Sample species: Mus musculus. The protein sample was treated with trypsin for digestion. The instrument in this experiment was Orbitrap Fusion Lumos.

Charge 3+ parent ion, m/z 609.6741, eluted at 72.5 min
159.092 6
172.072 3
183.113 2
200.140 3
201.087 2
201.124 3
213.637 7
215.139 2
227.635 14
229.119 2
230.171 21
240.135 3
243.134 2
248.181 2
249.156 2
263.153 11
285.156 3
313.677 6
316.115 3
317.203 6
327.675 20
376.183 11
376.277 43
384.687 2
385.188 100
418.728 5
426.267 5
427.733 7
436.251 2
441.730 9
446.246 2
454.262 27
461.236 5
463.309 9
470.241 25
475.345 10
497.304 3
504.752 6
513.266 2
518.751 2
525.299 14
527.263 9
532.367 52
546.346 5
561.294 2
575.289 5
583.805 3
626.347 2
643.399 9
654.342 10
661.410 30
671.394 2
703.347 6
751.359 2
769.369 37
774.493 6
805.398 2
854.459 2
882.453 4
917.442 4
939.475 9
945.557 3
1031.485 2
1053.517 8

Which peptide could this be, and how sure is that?
- (+229.16)-SHAEDLGNLEGVK(+229.16), confident, 99%

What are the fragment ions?
mz,ion
385.188,b5^2
532.367,y3
376.277,y1
769.369,b5
661.410,y4
454.262,b2
470.241,b7^2
230.171,tag ion
327.675,b4^2
227.635,b2^2
525.299,b3
376.183,b5-H2O^2
263.153,b3^2
654.342,b4
475.345,y2
643.399,y4-H2O
527.263,b8^2
441.730,b6^2
939.475,b7
1053.517,b8
774.493,y5
317.203,b1
575.289,b9-NH3^2
426.267,a2
461.236,b7-H2O^2
882.453,b6
201.124,internal DL-CO
316.115,internal AED
497.304,a3
285.156,internal LGN
945.557,y7
583.805,b9^2
172.072,internal GN
436.251,b2-H2O
518.751,b8-NH3^2
751.359,b5-H2O
626.347,a4
229.119,internal DL
201.087,internal AE
215.139,internal LE-CO
243.134,internal LE
854.459,a6

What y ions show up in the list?
y1, y2, y3, y4, y5 and y7.

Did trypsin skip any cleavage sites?
It has none.

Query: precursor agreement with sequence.
Referenced to the computed m/z of 609.6719, the error is +3.6 ppm.